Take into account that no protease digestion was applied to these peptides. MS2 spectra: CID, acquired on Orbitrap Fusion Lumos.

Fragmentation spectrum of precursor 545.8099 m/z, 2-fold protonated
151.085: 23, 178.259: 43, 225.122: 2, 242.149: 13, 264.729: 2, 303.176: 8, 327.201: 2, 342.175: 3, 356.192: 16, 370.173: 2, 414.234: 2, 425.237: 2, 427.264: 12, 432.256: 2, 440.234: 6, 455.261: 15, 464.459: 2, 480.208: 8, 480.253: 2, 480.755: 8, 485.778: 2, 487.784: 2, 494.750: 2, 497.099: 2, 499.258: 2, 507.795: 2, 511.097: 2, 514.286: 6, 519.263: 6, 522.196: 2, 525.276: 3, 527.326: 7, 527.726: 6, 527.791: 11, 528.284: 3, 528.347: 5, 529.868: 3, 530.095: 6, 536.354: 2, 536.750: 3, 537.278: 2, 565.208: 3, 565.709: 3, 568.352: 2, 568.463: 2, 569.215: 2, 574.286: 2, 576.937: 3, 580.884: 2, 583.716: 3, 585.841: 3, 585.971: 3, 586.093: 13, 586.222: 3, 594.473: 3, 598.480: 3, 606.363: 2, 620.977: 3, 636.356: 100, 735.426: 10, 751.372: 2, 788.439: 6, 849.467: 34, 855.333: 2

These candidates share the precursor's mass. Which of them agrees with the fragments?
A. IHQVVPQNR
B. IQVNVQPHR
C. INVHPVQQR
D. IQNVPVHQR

Candidate D, IQNVPVHQR. Count the b and y ions that match: 0 for A, 5 for B, 3 for C and 10 for D.

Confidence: almost certain, 99%
Marked peaks: 636.36 y(5) | 849.47 y(7) | 356.19 b(3) | 455.26 b(4) | 242.15 b(2) | 427.26 a(4) | 735.43 y(6) | 303.18 y(2) | 480.76 y(8)-NH3²⁺ | 440.23 y(3) | 788.44 b(7) | 342.18 internal QNV | 425.24 y(7)²⁺ | 225.12 b(2)-NH3